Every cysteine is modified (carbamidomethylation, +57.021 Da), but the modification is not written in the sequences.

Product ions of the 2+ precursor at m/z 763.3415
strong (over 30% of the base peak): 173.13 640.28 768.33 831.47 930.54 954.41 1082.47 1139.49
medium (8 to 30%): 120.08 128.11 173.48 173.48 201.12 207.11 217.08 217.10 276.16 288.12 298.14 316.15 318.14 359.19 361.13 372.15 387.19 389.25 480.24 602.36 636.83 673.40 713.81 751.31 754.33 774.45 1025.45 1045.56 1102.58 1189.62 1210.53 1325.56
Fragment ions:
276.16 → y2
480.24 → y4
640.28 → y5
768.33 → y6
954.41 → y7
1025.45 → y8
1082.47 → y9
1139.49 → y10
1210.53 → y11
1325.56 → y12
713.81 → y13 2+
201.12 → b2
316.15 → b3
387.19 → b4
751.31 → y6-NH3
298.14 → b3-H2O
173.13 → a2
359.19 → a4
754.33 → p-H2O 2+
217.08 → int. TD
288.12 → int. TDA
120.08 → immonium F
Peptide call: VTDAGGAWQCGFEK
Confidence in the match: 99%
Lower-ranked matches: -
Modified residues: only the fixed ones | Formula: C66H96N18O22S | Matched intensity: 61% | Bonds covered: 11 of 13 | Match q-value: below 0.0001 | Source protein: Uncharacterized protein (CHLRE_02g142206v5, A0A2K3E4D4) | Protein's organism: Chlamydomonas reinhardtii | Order not shown by the fragments: G11-F12, E13-K14
Probably mixed in: FSTSGDVGTANVTLR/2 at m/z 762.89, with y3 389.25, y5 602.36, y6 673.40, y7 774.45, y8 831.47, y9 930.54, y10 1045.56, y11 1102.58, y12 1189.62

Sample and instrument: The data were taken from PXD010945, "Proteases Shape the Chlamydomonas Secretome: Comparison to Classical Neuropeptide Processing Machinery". The sample material stems from Chlamydomonas reinhardtii. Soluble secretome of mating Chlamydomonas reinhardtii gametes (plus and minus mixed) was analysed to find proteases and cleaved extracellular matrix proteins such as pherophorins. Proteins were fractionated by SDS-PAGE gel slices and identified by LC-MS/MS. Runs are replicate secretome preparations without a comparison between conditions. Sample details: material: soluble secretome of mating gametes; extract: SDS-PAGE gel slice, tryptic digest. Digestion was done with trypsin. The measurements used Orbitrap Fusion as the mass spectrometer and HCD for fragmentation.